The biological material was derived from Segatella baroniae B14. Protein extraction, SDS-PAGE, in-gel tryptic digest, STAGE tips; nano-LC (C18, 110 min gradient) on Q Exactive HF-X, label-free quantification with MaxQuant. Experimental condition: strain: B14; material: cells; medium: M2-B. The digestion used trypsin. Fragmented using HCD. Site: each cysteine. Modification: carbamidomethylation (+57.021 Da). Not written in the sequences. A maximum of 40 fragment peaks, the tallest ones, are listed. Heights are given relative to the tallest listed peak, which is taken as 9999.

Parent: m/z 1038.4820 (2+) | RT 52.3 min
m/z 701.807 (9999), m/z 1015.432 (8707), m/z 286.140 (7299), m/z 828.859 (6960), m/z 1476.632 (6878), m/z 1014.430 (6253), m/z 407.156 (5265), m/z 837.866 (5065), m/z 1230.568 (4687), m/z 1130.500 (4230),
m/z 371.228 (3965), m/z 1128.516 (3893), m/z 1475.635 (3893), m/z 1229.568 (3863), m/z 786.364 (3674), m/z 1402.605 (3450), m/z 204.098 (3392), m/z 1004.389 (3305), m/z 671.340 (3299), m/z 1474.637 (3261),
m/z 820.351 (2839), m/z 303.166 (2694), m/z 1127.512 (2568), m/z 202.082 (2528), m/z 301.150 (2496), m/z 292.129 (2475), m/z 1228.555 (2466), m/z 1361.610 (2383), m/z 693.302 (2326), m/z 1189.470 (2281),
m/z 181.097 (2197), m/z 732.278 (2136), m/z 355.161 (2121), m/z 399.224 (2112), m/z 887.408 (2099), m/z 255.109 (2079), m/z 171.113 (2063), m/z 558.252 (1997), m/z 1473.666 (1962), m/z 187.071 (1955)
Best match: IDGLSGGADTNESNAANSVVAN (very high, 99%)
Modifications: none
Chemical formula: C82H134N26O37
Monoisotopic mass: 2074.9403 Da
Cleavages seen: 11 of 21
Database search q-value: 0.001
Protein's organism: Segatella baroniae
Measured neutral mass: 2074.949 Da
Peptide ends: one end was not made by the enzyme
Annotated peaks: 187.071 (y2-NH3), 202.082 (int(SGG)), 204.098 (y2), 286.140 (b3), 301.150 (int(NSV)), 303.166 (y3), 371.228 (a4), 399.224 (b4), 671.340 (b8), 786.364 (b9), 887.408 (b10), 1130.500 (b12), 1402.605 (b15), 1473.666 (b16), 1476.632 (y15)